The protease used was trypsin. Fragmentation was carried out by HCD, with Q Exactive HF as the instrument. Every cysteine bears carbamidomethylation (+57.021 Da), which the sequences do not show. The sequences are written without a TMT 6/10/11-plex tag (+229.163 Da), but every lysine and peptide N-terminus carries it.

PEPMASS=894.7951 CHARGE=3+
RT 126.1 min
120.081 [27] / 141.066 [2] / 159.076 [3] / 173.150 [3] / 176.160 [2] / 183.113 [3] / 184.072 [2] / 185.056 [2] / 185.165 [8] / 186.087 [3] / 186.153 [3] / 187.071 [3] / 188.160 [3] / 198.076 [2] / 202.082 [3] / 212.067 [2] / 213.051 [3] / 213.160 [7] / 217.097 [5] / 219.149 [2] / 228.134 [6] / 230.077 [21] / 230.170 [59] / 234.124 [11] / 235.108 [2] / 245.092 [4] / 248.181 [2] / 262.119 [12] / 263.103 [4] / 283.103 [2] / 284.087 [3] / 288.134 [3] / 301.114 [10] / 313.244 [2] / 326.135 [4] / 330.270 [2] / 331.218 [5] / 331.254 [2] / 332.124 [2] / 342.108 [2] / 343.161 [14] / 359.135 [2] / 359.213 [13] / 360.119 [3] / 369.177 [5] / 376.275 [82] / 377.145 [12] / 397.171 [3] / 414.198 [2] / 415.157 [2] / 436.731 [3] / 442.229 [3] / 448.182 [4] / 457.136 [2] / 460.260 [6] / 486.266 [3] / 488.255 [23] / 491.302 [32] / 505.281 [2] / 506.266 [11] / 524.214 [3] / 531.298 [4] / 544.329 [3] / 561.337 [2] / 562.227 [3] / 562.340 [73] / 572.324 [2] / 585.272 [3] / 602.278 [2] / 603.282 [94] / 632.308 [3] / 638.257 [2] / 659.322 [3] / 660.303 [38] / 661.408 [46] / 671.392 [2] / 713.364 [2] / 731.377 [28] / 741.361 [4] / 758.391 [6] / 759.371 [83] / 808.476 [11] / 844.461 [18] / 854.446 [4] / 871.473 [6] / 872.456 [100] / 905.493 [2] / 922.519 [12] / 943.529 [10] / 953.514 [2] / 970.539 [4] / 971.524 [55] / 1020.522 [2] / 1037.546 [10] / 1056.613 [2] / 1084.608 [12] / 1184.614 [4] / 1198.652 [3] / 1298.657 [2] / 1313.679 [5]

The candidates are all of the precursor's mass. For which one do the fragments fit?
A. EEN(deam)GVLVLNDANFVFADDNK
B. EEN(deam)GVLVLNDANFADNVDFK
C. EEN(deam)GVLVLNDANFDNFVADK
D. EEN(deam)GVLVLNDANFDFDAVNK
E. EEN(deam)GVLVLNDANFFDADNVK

C
Per candidate, the matched b and y ions number 14 for A, 14 for B, 19 for C, 15 for D and 14 for E.

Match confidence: firm
Labelled peaks: 120.081: immonium F, 159.076: internal DA-CO, 185.165: internal VL-CO, 186.087: internal AN, 187.071: internal DA, 202.082: internal ND-CO, 213.160: internal VL, 228.134: internal LN, 230.077: internal ND, 230.170: tag ion, 234.124: internal NF-CO, 235.108: internal FD-CO, 262.119: internal NF, 263.103: internal FD, 301.114: internal NDA, 331.218: a1, 343.161: internal LND, 359.213: b1, 376.275: y1, 377.145: internal NFD, 414.198: internal LNDA, 415.157: internal NDAN, 442.229: internal VLND, 448.182: internal DANF, 460.260: a2, 488.255: b2, 491.302: y2, 524.214: internal FDNF, 544.329: y3-H2O, 562.340: y3, 585.272: b3-H2O, 603.282: b3, 632.308: a4, 660.303: b4, 661.408: y4, 731.377: a5, 741.361: b5-H2O, 759.371: b5, 808.476: y5, 844.461: a6, 854.446: b6-H2O, 872.456: b6, 905.493: y6-NH3, 922.519: y6, 943.529: a7, 953.514: b7-H2O, 971.524: b7, 1020.522: y7-NH3, 1037.546: y7, 1056.613: a8, 1084.608: b8, 1184.614: y8, 1198.652: b9, 1298.657: y9, 1313.679: b10